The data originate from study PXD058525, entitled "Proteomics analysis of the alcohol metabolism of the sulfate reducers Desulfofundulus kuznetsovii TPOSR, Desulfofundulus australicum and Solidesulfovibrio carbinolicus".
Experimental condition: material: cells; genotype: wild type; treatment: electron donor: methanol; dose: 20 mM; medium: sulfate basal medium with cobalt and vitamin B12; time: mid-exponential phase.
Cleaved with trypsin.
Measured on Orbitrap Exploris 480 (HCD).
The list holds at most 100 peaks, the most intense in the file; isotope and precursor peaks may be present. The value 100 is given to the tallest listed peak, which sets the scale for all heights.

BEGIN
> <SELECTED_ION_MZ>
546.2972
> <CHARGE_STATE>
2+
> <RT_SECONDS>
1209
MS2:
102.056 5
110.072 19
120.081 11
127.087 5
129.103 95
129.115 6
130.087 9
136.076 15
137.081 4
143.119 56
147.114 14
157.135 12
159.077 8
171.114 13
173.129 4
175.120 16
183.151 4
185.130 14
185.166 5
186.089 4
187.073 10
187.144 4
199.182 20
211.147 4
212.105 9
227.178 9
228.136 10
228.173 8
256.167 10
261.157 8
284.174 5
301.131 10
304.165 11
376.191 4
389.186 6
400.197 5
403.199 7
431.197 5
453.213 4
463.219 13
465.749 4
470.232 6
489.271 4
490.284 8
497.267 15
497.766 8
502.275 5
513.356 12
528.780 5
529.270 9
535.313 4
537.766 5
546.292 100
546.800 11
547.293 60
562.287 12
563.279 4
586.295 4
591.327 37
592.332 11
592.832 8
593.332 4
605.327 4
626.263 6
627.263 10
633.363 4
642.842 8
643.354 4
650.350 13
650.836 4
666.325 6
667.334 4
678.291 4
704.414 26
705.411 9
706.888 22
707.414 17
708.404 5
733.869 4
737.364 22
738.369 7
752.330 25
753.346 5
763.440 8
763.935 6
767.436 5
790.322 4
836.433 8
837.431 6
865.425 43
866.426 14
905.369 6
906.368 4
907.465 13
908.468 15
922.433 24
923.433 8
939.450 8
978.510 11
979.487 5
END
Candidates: {"IAAVANVYDR": "fairly confident, 90%"}
PTMs: none; Chemical formula: C48H78N14O15; Precursor mass error: +2.5 ppm; Matched intensity: 14%; Measured neutral mass: 1090.580 Da; Order not fixed by the main ion series: N6-V7, Y8-D9
Assignments: y1 175.120, y3 453.213, y5 666.325, y6 737.364, y7 836.433, y8 907.465, y9 978.510, b2 185.130, b3 256.167, a2 157.135, a3 228.173, immonium R 129.115, immonium Y 136.076, immonium Y M+1 137.081, y5 M+1 667.334, y6 M+1 738.369, y7 M+1 837.431